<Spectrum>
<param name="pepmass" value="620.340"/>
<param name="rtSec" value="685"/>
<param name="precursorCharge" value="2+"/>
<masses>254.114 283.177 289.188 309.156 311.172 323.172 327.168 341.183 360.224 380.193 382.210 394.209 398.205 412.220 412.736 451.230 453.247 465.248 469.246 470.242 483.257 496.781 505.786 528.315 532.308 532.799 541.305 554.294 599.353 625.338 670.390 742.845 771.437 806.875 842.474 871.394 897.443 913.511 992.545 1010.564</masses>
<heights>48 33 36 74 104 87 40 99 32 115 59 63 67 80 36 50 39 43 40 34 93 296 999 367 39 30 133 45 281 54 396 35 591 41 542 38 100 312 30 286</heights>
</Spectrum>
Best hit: ASAPAATAAPAAAAK
Est. probability: 99%
Other contenders: none close
PTMs: none | Backbone bonds with an ion: 10 of 14 | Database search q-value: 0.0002 | Observed mass: 1238.665 Da | Termini: one end was not made by the enzyme | Order not shown by the fragments: A1-S2, P10-A11, A13-K15
Explained peaks:
289.188  y3+
309.156  b4-H2O+
311.172  APAA internal
327.168  b4+
341.183  PAAT internal
360.224  y4+
380.193  b5-H2O+
382.210  PAAAA internal
398.205  b5+
412.220  PAATA internal
412.736  y10-H2O++
451.230  b6-H2O+
469.246  b6+
483.257  PAATAA internal
496.781  y12-H2O++
505.786  y12++
528.315  y6+
541.305  y13++
599.353  y7+
670.390  y8+
771.437  y9+
842.474  y10+
913.511  y11+
1010.564  y12+

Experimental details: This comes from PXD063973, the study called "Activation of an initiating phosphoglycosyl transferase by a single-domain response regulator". In terms of species, the sample is from Myxococcus xanthus DK 1622. Recorded for this sample: strain: DK1622 background; material: cells. Digestion protease: trypsin. Which instrument and fragmentation? Orbitrap Exploris 480 and HCD.